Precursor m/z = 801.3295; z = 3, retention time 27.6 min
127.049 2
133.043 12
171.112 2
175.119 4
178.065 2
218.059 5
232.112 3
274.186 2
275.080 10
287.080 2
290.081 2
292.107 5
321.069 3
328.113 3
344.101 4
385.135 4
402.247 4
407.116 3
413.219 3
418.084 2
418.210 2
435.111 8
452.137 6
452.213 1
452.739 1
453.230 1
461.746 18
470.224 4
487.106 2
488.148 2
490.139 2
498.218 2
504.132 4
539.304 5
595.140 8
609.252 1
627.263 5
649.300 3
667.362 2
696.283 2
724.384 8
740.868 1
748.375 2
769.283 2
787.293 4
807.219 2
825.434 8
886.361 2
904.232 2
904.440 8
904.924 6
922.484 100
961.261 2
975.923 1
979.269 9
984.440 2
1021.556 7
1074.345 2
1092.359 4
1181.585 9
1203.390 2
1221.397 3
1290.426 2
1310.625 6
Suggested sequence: C[Carbamidomethyl]GGC[Carbamidomethyl]C[Carbamidomethyl]PDDGLEC[Carbamidomethyl]VPTGQHQVR
Match probability: 0.99
Close rivals: n/a
Formula: C93H148N32O35S4; Monoisotopic mass: 2400.9668 Da; Intensity explained: 81%; Observed mass: 2400.967 Da; Residues the ladder does not order: C1-G2, P6-D7
Fragment annotation: 133.043 (a1) | 171.112 (internal GL) | 175.119 (y1) | 218.059 (b2) | 274.186 (y2) | 275.080 (b3) | 290.081 (internal EC[Carbamidomethyl]) | 321.069 (internal C[Carbamidomethyl]C[Carbamidomethyl]) | 328.113 (internal PDD) | 385.135 (internal PDDG) | 402.247 (y3) | 407.116 (a4) | 413.219 (y7++) | 435.111 (b4) | 452.739 (y8-H2O++) | 453.230 (y8-NH3++) | 461.746 (y8++) | 488.148 (internal C[Carbamidomethyl]PDD) | 498.218 (internal PDDGL) | 539.304 (y4) | 595.140 (b5) | 627.263 (internal PDDGLE) | 649.300 (internal PTGQHQ) | 667.362 (y5) | 724.384 (y6) | 740.868 (y13++) | 807.219 (b7) | 825.434 (y7) | 904.232 (b8-H2O) | 922.484 (y8) | 961.261 (b9-H2O) | 975.923 (y17-NH3++) | 979.269 (b9) | 984.440 (y17++) | 1021.556 (y9) | 1074.345 (b10-H2O) | 1092.359 (b10) | 1181.585 (y10) | 1203.390 (b11-H2O) | 1221.397 (b11) | 1310.625 (y11)

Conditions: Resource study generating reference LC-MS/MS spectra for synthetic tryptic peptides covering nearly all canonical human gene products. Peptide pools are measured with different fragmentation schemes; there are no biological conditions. Recorded for this sample: run type: standard. Fragmentation was carried out by HCD. These are synthetic peptides, not a digest.